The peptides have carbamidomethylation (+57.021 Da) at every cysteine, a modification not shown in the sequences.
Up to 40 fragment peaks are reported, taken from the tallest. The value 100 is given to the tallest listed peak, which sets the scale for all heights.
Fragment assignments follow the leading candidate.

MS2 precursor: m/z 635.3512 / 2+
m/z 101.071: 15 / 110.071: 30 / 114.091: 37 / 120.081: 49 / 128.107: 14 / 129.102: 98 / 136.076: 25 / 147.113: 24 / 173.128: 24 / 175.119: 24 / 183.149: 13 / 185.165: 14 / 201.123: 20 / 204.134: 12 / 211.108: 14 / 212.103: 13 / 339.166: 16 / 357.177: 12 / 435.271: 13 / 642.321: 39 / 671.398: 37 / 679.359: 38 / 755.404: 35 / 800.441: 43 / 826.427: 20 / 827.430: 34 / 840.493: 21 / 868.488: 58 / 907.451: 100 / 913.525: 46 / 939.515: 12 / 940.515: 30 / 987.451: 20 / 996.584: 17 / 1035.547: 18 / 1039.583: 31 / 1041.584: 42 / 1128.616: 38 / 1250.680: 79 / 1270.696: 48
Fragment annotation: 175.119 is y1, 435.271 is y3, 671.398 is y5, 800.441 is y6, 913.525 is y7, 1041.584 is y8, 1128.616 is y9, 357.177 is b3, 211.108 is b2-H2O, 339.166 is b3-H2O, 114.091 is a1, 201.123 is a2, 101.071 is Q immonium, 110.071 is H immonium, 120.081 is F immonium
Sequences that fit:
  [+42.0106]-VSQLEHVFIR [moderate]

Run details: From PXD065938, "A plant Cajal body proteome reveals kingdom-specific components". Derived from Nicotiana benthamiana. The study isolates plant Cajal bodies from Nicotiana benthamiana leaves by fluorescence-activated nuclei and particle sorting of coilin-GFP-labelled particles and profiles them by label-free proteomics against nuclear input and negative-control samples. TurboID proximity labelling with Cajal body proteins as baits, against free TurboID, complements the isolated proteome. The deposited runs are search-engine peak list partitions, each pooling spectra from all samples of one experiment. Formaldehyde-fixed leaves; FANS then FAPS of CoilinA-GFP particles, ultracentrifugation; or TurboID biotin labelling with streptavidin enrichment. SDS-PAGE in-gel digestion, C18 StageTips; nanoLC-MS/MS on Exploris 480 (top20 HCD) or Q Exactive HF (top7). The sample: material: leaf nuclear fractions and isolated Cajal bodies; extract: fluorescence-activated sorted nuclei and particles, crosslink reversed; method: label-free, Orbitrap Exploris 480, top20 HCD; pooled peak list. Digestion: trypsin. Charge deconvolution was applied to those fragments whose charge was readable.